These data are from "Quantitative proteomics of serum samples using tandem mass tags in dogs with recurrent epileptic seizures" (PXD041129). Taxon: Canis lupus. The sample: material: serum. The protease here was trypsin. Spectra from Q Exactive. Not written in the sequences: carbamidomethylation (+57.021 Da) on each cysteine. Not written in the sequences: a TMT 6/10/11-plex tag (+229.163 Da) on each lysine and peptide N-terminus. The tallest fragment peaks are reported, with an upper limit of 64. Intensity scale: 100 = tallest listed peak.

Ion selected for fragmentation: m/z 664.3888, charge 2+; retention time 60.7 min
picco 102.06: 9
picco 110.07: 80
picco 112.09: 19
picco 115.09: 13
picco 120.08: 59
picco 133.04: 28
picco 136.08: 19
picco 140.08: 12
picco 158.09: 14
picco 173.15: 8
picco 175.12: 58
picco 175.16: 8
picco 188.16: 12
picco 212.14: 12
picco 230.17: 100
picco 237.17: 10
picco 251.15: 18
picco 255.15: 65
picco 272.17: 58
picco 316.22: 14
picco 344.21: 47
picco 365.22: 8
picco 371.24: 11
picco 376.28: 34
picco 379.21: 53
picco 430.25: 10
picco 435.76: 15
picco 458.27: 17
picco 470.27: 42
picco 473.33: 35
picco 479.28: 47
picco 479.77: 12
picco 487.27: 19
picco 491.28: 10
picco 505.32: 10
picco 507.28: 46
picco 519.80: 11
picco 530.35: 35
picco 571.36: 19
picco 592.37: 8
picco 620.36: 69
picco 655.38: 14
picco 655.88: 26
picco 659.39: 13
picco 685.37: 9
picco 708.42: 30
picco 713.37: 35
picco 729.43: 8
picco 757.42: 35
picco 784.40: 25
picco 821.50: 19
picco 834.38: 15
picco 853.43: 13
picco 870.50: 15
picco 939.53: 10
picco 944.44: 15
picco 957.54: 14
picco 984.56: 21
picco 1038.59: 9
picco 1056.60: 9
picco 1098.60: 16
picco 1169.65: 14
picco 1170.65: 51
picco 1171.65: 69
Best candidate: NYLHLSVPR
Assignment confidence: secure
Chemical formula: C58[13C]4H99N16[15N]O15
Monoisotopic mass: 1326.7611 Da
Explained intensity: 63%
Cleavages seen: 8 of 8
Order not shown by the fragments: none
Assigned peaks:
y1 175.12
y2 272.17
y3 371.24
y4 458.27
y5 571.36
y6 708.42
y7 821.50
y8 984.56
b1 344.21
b2 507.28
b3 620.36
b4 757.42
b4++ 379.21
b5 870.50
b5++ 435.76
b6 957.54
b6++ 479.28
b7 1056.60
y1-NH3 158.09
y2-NH3 255.15
b6-H2O 939.53
b6-H2O++ 470.27
b7-H2O 1038.59
b7-H2O++ 519.80
a1 316.22
a3 592.37
a4 729.43
precursor-H2O++ 655.38
precursor-NH3++ 655.88
internal LH 251.15
Imm-H 110.07
Imm-R-NH3 112.09
Imm-Y 136.08
cleaved tag 230.17